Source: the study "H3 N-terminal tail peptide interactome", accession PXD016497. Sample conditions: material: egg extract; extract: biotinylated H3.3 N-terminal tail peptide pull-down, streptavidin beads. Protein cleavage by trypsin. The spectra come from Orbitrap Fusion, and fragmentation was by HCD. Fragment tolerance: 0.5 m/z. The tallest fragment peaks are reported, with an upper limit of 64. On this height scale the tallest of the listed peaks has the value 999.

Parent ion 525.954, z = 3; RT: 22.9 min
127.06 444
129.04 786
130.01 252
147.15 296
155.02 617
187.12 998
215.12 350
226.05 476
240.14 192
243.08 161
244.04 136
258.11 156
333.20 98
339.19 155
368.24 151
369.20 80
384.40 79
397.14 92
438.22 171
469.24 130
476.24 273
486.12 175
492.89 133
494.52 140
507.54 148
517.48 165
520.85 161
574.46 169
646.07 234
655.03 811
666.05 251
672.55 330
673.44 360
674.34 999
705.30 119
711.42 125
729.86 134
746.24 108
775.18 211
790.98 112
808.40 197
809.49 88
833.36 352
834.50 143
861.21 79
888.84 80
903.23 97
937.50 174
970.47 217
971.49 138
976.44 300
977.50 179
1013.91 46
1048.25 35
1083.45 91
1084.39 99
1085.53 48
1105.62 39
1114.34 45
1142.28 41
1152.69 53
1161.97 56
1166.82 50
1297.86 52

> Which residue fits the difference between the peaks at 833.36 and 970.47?
Observed 137.11, residue mass 137.06, matched to histidine (H).

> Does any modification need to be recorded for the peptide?
No, none.

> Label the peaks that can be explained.
127.06 a2; 129.04 y1-H2O; 147.15 y1; 155.02 b2; 240.14 a3; 258.11 y2-H2O; 333.20 y3; 476.24 b5-NH3; 486.12 y9^2+; 492.89 b10-H2O^2+; 574.46 y5; 655.03 y12^2+; 711.42 y13^2+; 746.24 y7; 833.36 y8; 834.50 y8 isotope; 970.47 y9; 971.49 y9 isotope; 1083.45 y10

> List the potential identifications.
GPLPQIHSTALQGEK, probability 99%

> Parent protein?
acetyl-CoA carboxylase (acaca.S, A0A1L8H7I7), residues 834 to 848.

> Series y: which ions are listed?
y1, y3, y5, y7, y8, y9, y10, y12 and y13.

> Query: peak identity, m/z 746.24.
You are looking at y7 at m/z 746.24, which corresponds to the last 7 residues (TALQGEK), charge 1+.

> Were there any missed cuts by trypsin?
No missed cleavages.